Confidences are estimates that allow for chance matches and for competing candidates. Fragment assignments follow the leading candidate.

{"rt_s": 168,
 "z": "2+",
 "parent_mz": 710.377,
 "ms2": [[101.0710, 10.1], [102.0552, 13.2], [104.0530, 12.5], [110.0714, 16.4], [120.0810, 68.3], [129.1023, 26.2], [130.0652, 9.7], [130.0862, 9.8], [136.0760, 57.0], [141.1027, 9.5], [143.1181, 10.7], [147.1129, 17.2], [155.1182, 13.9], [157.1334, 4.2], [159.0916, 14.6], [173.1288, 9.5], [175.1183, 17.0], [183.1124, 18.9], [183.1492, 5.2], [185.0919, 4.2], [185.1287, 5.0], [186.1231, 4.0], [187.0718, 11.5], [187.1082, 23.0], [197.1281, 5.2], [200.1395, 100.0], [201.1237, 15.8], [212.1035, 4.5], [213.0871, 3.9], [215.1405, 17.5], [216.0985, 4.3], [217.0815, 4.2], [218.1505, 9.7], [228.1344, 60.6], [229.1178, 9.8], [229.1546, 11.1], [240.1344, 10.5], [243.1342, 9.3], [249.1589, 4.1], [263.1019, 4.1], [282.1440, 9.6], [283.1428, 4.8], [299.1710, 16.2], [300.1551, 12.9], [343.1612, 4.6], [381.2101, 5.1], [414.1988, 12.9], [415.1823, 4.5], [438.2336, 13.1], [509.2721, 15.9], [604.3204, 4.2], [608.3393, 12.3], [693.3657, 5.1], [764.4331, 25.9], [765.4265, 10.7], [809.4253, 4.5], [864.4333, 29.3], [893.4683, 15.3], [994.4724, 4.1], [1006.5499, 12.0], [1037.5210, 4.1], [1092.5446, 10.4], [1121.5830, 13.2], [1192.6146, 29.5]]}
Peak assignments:
y1+	147.1129
y2+	218.1505
y3+	381.2101
y4+	438.2336
y5+	509.2721
y6+	608.3393
y8+	764.4331
y9+	893.4683
y10+	1006.5499
b4+	414.1988
y1-H2O+	129.1023
y1-NH3+	130.0862
y2-H2O+	200.1395
y2-NH3+	201.1237
a2+	186.1231
internal VAG	228.1344
internal VAE-H2O	282.1440
internal VAE	300.1551
imm E	102.0552
imm Y	136.0760
Ranked matches:
1. NVAELEGVVAGYAK, confident, 98%
Modifications: none
Chemical formula: C63H102N16O21
Calculated monoisotopic mass: 1418.7405 Da
Share of listed intensity explained: 47%
Cleavages seen: 9 of 13
Order not shown by the fragments: N1-E4, G7-V8

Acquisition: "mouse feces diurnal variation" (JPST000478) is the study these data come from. Fecal metaproteome; shotgun LC-MS/MS on a Q Exactive. Experimental condition: organism: Mus musculus; material: feces. The sample was digested using trypsin. Instrument | Q Exactive.